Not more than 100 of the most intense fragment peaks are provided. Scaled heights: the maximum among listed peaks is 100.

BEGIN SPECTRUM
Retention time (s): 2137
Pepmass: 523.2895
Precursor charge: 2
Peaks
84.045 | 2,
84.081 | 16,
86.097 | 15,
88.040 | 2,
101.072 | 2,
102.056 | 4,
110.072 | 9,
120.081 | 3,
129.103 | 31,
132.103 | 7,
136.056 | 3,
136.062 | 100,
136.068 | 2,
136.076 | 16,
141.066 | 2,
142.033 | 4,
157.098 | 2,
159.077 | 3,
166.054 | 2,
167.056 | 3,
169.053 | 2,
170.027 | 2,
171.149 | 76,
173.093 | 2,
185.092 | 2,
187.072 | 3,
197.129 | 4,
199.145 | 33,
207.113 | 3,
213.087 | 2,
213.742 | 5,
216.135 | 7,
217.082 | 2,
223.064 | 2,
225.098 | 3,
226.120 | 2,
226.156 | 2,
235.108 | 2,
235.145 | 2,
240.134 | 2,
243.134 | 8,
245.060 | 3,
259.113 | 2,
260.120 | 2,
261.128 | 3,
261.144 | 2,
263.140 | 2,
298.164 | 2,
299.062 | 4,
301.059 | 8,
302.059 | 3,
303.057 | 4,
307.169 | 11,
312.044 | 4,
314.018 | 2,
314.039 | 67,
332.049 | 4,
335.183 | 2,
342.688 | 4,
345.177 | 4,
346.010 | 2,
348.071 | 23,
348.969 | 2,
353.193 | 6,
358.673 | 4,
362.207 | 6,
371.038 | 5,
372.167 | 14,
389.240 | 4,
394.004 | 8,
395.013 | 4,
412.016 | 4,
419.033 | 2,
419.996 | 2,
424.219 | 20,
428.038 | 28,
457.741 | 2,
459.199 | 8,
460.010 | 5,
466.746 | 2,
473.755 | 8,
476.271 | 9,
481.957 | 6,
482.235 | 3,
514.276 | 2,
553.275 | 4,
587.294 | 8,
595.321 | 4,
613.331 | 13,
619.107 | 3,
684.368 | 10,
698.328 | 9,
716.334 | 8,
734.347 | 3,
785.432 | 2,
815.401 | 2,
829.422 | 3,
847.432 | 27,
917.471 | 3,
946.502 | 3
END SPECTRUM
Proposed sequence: VVYAHSKEL
Match probability: 0.99
PTMs: none; Chemical formula: C48H76N12O14; Precursor mass error: +3.9 ppm; Precursor neutral mass: 1044.564 Da; Order not fixed by the main ion series: none
Marked peaks:
- 84.045: Imm-E-H2O
- 84.081: Imm-K-NH3
- 86.097: Imm-L/I
- 102.056: Imm-E
- 110.072: Imm-H
- 132.103: y1+
- 136.076: Imm-Y
- 171.149: a2+
- 199.145: b2+
- 243.134: y2-H2O+
- 261.144: y2+
- 298.164: y5-H2O++
- 307.169: y5++
- 335.183: int. HSK-H2O
- 342.688: y6++
- 345.177: int. SKE
- 353.193: int. HSK
- 362.207: b3+
- 372.167: int. YAH
- 389.240: y3+
- 424.219: y7++
- 457.741: b8++
- 459.199: int. YAHS
- 473.755: y8++
- 476.271: y4+
- 482.235: int. HSKE
- 595.321: y5-H2O+
- 613.331: y5+
- 684.368: y6+
- 785.432: b7+
- 829.422: y7-H2O+
- 847.432: y7+
- 946.502: y8+

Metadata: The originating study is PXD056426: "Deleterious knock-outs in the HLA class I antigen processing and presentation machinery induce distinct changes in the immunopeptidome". Species: Homo sapiens. Recorded for this sample: strain: HAP1; material: cultured cells; extract: HLA class I immunopeptides (W6/32 immunoprecipitation). The experiment did not involve protease digestion of the sample. The instrument was Q Exactive HF, and the fragmentation method was HCD.